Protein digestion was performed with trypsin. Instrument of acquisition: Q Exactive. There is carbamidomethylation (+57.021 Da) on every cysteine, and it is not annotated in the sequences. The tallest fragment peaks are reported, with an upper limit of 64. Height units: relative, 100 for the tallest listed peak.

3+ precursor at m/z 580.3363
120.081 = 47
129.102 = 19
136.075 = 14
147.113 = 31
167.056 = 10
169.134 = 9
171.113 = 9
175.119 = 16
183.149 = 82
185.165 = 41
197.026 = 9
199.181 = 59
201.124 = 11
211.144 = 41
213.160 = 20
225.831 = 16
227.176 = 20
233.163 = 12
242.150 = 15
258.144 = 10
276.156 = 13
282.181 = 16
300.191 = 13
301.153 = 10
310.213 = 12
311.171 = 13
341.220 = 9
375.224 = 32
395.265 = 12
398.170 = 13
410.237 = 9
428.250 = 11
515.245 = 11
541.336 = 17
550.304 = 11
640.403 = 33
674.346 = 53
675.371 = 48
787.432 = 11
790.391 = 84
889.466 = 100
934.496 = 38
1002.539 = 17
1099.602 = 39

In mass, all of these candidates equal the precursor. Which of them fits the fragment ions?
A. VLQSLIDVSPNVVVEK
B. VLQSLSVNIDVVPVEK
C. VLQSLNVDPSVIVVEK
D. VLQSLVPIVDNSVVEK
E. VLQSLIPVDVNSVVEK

D, peptide VLQSLVPIVDNSVVEK.

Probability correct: 99%
Fragment ions: y1 = 147.113; y2 = 276.156; y3 = 375.224; y6 = 675.371; y7 = 790.391; y8 = 889.466; y9 = 1002.539; y10 = 1099.602; y10 2+ = 550.304; b2 = 213.160; b3 = 341.220; b4 = 428.250; b5 = 541.336; b6 = 640.403; y1-H2O = 129.102; y2-H2O = 258.144; b4-H2O = 410.237; a2 = 185.165; PI-CO internal = 183.149; SL internal = 201.124; PI internal = 211.144; LQ internal = 242.150; SLV-H2O internal = 282.181; SLV internal = 300.191; NSV internal = 301.153; LVP internal = 310.213